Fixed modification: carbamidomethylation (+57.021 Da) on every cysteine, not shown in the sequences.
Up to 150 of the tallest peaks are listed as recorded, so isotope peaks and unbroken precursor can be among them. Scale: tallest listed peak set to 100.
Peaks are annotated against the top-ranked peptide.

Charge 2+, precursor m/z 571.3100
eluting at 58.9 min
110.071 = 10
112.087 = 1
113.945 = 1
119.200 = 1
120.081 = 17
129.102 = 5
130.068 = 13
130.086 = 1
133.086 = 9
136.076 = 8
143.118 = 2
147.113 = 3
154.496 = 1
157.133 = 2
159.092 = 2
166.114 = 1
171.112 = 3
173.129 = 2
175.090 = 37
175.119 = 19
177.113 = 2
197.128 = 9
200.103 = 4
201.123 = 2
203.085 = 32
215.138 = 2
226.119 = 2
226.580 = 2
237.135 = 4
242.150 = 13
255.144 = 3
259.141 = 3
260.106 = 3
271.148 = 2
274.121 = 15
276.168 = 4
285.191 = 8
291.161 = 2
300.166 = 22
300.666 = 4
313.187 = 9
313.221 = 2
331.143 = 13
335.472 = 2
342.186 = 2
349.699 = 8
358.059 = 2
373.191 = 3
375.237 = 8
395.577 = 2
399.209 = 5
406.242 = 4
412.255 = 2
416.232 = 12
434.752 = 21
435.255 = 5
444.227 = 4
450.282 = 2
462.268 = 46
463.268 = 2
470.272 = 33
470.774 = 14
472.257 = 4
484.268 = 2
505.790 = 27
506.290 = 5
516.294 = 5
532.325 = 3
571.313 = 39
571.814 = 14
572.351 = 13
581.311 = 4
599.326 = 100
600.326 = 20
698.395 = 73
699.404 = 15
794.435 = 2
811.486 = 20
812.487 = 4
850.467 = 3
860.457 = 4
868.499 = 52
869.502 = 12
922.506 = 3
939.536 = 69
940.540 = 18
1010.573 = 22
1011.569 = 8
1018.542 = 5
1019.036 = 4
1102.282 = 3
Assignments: 175.119 -> y1 +R | 276.168 -> y2 +T | 375.237 -> y3 +V | 462.268 -> y4 +S | 599.326 -> y5 +H | 300.166 -> y5²⁺ | 698.395 -> y6 +V | 349.699 -> y6²⁺ | 811.486 -> y7 +L | 406.242 -> y7²⁺ | 868.499 -> y8 +G | 434.752 -> y8²⁺ | 939.536 -> y9 +A | 470.272 -> y9²⁺ | 1010.573 -> y10 +A | 505.790 -> y10²⁺ | 203.085 -> b2 +MA | 274.121 -> b3 +A | 331.143 -> b4 +G | 444.227 -> b5 +L | 259.141 -> y2-NH3 | 581.311 -> y5-H2O | 291.161 -> y5-H2O²⁺ | 922.506 -> y9-NH3 | 175.090 -> a2 | 416.232 -> a5 | 571.313 -> parent²⁺ | 143.118 -> internal GL-CO | 171.112 -> internal GL | 173.129 -> internal VT-CO | 200.103 -> internal AAG | 201.123 -> internal VT | 237.135 -> internal VH | 242.150 -> internal AGL | 313.187 -> internal AAGL | 110.071 -> imm H | 112.087 -> imm R-NH3 | 300.666 -> y5²⁺+i | 435.255 -> y8²⁺+i | 463.268 -> y4+i | 470.774 -> y9²⁺+i | 506.290 -> y10²⁺+i | 571.814 -> parent²⁺+i | 600.326 -> y5+i | 699.404 -> y6+i | 812.487 -> y7+i | 869.502 -> y8+i | 940.540 -> y9+i | 1011.569 -> y10+i
Suggested sequence: MAAGLVHSVTR (0.99)
Elemental formula: C48H84N16O14S
Calculated mass: 1140.6074 Da
Error: -1.7 ppm
Matched intensity: 84%
Bond coverage: 10 of 10
Protein match: Protein Wnt-16 (WNT16, Q9UBV4)
Position in protein: 127-137
Taxon: Homo sapiens
Measured neutral mass: 1140.605 Da
Order not fixed by the main ion series: none

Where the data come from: The sample was prepared from Homo sapiens. Note that fragmentation was by HCD.